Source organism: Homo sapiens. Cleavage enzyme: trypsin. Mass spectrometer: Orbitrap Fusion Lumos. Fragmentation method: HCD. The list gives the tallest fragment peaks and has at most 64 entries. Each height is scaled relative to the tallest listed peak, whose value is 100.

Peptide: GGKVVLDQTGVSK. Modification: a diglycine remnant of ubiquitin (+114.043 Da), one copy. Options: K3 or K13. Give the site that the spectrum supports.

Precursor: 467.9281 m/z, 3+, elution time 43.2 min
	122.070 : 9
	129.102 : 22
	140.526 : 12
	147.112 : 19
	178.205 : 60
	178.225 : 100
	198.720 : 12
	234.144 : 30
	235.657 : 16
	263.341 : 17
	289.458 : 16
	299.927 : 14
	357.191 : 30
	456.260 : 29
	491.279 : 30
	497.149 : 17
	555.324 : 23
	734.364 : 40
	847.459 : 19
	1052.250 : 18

Localized to K3: GGK(gg)VVLDQTGVSK. Modification at K3 explains y2 at 234.144, b3 at 357.191 and y7 at 734.364; modification at K13 does not.

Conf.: very strong
Fragment ions: [(734.364, "y7"), (357.191, "b3"), (234.144, "y2"), (491.279, "y5"), (456.260, "b4"), (555.324, "b5"), (129.102, "y1-H2O"), (847.459, "y8"), (147.112, "y1")]